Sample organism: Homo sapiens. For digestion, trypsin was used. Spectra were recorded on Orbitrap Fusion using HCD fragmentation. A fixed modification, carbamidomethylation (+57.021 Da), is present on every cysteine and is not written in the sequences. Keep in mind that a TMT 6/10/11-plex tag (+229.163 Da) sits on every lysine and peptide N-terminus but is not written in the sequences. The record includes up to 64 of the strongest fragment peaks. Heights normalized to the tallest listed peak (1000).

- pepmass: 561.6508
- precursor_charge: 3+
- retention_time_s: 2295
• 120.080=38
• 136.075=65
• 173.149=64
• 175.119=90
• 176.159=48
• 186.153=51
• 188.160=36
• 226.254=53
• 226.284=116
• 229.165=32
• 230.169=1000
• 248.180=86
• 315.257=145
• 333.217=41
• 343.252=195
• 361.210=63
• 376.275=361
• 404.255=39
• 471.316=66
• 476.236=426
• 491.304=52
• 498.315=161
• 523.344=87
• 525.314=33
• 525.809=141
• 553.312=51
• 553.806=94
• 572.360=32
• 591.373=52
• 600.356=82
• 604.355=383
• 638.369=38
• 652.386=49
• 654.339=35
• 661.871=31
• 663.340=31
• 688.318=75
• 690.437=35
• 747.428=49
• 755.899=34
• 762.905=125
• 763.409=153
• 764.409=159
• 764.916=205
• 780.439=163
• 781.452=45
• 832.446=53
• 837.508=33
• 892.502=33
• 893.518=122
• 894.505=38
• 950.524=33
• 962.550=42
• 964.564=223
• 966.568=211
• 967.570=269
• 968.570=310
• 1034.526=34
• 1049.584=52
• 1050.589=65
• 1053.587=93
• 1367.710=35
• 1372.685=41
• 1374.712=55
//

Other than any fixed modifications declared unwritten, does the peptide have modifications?
No, none to report.

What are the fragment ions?
- 376.275: y1
- 491.304: y2
- 638.369: y3
- 498.315: y4 2+
- 604.355: y6 2+
- 661.871: y7 2+
- 361.210: b1
- 476.236: b2
- 688.318: b4
- 654.339: b7 2+
- 333.217: a1
- 120.080: imm F
- 230.169: whole tag

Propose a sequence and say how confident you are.
MDPDKFDK
Estimated probability: 99%

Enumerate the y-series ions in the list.
y1, y2, y3, y4, y6 and y7.

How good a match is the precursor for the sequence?
Theoretical m/z 561.6512; mass error -0.7 ppm.

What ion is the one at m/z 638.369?
At m/z 638.369 the ion is y3, which denotes the last 3 residues (FDK), charge 1+.

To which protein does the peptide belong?
DNA primase large subunit (PRIM2, P49643), residues 336 to 343.